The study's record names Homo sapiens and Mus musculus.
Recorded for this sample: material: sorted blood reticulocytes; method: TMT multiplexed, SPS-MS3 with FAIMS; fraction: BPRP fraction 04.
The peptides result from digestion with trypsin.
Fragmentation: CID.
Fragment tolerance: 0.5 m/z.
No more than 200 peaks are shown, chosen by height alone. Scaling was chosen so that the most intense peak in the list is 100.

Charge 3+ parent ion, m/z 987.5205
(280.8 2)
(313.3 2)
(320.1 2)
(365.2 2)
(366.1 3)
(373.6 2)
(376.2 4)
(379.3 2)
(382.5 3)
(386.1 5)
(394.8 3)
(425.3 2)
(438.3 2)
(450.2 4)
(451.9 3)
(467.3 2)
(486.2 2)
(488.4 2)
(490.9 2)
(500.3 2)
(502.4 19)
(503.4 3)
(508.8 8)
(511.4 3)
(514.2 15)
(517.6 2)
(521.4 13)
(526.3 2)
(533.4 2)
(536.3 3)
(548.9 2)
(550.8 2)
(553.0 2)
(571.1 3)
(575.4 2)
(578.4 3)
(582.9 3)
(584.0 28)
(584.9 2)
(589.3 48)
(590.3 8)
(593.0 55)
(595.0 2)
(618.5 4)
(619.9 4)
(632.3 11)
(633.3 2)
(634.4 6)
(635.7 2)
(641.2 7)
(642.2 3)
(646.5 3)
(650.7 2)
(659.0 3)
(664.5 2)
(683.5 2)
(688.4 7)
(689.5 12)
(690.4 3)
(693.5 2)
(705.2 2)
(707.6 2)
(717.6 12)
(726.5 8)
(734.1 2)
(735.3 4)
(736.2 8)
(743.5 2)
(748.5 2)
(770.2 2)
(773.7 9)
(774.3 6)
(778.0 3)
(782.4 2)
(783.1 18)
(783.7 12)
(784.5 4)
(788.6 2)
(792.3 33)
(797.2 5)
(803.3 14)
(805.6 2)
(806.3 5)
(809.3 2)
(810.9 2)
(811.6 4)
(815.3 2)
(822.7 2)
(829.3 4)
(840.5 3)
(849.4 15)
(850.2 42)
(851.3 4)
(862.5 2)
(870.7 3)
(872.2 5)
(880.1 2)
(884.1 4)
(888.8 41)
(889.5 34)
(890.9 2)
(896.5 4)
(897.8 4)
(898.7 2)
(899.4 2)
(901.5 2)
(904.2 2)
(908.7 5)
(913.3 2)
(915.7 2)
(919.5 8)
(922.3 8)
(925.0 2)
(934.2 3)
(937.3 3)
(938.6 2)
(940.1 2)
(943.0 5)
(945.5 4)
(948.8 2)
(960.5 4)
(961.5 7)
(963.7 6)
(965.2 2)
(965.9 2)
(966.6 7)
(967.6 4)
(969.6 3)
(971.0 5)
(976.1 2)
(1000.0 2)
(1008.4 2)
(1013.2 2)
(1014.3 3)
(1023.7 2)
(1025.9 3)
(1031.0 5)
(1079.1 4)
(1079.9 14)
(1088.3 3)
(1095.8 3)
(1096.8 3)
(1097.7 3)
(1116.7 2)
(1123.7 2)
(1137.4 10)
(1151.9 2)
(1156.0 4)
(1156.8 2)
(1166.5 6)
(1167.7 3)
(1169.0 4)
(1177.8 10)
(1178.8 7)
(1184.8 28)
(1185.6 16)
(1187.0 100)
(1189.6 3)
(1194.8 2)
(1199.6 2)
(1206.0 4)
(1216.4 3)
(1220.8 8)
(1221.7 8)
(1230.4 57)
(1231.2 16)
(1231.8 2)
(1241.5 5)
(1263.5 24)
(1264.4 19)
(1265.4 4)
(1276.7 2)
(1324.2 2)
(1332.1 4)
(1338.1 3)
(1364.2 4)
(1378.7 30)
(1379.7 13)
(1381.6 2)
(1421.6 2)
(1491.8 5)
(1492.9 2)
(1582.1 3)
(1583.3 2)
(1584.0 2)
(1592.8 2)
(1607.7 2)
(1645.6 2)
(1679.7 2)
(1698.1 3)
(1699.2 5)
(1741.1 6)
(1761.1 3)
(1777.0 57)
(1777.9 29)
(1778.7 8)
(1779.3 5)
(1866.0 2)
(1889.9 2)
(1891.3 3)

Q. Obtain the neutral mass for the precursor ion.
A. From (m/z − 1.00728) × 3 we get 2959.540 Da.

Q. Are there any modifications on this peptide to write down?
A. Yes, list a TMT 6/10/11-plex tag on K2.

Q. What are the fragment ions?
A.
- y4+, 502.4
- y5+ +S, 589.3
- y6+ +V, 688.4
- y7+ +D, 803.3
- y8+ +Y, 966.6
- y10+ +AE, 1166.5
- y11+ +P, 1263.5
- y11++, 632.3
- y12+ +D, 1378.7
- y13+ +L, 1491.8
- y16+ +PST, 1777.0
- y16++, 888.8
- y17+ +L, 1889.9
- y17++, 945.5
- b2+ +YK[TMT6plex], 521.4
- b3+ +P, 618.5
- b4+ +A, 689.5
- b9+, 1184.8
- b9++, 593.0
- b13++, 792.3
- b14+ +D, 1698.1
- b14++, 849.4
- b18++, 1079.9
- b19++ +D, 1137.4
- b20++ +V, 1187.0
- b21++ +S, 1230.4
- b12-H2O++, 726.5
- b13-H2O++, 783.1
- b20-H2O++, 1177.8
- y10++ or b9-H2O++, 584.0
- y5+ 13C, 590.3
- b4+ 13C, 690.4
- y8+ 13C, 967.6
- b9+ 13C, 1185.6
- y11+ 13C, 1264.4
- y12+ 13C, 1379.7
- y13+ 13C, 1492.9
- y16+ 13C, 1777.9

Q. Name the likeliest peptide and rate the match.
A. YK[TMT6plex]PAPLATLPSTLDPAEYDVSPETR
How sure: confident, 99%

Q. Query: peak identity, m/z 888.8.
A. What appears at m/z 888.8 is y16++, namely the last 16 residues (PSTLDPAEYDVSPETR), charge 2+.

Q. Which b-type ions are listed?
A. b2, b3, b4, b9, b13, b14, b18, b19, b20 and b21.

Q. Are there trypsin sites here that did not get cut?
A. There are none.

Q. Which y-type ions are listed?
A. y4, y5, y6, y7, y8, y10, y11, y12, y13, y16 and y17.